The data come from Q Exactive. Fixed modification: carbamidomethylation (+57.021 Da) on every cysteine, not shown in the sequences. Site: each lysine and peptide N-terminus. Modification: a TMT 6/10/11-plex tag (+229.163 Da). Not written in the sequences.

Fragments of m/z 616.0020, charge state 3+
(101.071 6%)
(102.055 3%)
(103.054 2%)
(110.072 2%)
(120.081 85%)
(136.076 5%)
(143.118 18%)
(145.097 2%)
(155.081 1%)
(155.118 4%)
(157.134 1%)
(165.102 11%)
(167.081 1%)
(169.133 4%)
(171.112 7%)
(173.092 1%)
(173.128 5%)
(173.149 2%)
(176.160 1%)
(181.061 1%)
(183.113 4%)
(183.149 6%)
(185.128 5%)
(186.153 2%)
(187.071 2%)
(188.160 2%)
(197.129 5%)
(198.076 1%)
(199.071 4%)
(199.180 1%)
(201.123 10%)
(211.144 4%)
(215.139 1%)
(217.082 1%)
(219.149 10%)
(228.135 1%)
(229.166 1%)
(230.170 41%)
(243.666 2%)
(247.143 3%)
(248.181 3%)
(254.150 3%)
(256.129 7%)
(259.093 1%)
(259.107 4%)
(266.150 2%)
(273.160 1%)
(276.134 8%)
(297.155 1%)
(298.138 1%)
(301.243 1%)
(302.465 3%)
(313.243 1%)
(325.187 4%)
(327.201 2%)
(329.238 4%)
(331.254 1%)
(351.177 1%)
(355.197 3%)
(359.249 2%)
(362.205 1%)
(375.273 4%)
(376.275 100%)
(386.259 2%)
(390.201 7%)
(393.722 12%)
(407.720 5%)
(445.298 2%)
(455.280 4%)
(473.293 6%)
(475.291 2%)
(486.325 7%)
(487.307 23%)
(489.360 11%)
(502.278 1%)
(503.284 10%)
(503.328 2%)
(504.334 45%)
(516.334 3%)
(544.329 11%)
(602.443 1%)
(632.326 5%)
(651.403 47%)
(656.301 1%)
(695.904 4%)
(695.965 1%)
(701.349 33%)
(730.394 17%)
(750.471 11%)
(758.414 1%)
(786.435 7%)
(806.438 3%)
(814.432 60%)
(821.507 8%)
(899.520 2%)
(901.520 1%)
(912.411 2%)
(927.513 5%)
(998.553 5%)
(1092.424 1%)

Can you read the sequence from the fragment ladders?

Precursor (3+) at m/z 616.0020: neutral mass 1844.984 Da.

y ions read from the C-terminal end; the starting point is water plus a proton (19.018):
y1 376.275: +357.257 = K(+229.16)
y2 504.334: +128.059 = Q
y3 651.403: +147.069 = F
y4 750.471: +99.068 = V
y5 821.507: +71.036 = A
Gap between the last y ion and the whole peptide (MH+): 1024.48 = a stretch that the mass alone does not identify

The b ions, taken from the N-terminus, build up from a proton (1.007):
b1 390.201: +389.194 = C(+57.02) with the terminal +229.16
b2 503.284: +113.083 = L/I
b3 632.326: +129.042 = E
b? 912.411: +280.085 = a stretch that the mass alone does not identify

The complement of y 821.507 lies 113.08 from b 912.411: L/I

Combined: CLE<280.085>LAVFQK. These steps give only the mass of each gap. Each L may be isoleucine.

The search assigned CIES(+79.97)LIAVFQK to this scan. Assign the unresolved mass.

- S(+79.97)L: calculated 280.082, observed 280.085
The whole peptide comes to 1844.988 Da, against 1844.984 measured.

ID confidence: 99%
What each peak is:
- y1, 376.275
- Imm-F, 120.081
- b5-H3PO4, 814.432
- y3, 651.403
- y2, 504.334
- intact tag, 230.170
- b4-H3PO4, 701.349
- y2-NH3, 487.307
- int(AV-CO), 143.118
- y4, 750.471
- int(VF-CO), 219.149
- b2, 503.284
- int(FQ), 276.134
- y5, 821.507
- int(AV), 171.112
- y2-H2O, 486.325
- b1, 390.201
- Imm-Q, 101.071
- b6-H3PO4, 927.513
- b3, 632.326
- int(IA), 185.128
- b7-H3PO4, 998.553
- Imm-E, 102.055
- int(VF), 247.143
- a2, 475.291
- b5, 912.411
- y1-NH3, 359.249
- a1, 362.205
- int(IA-CO), 157.134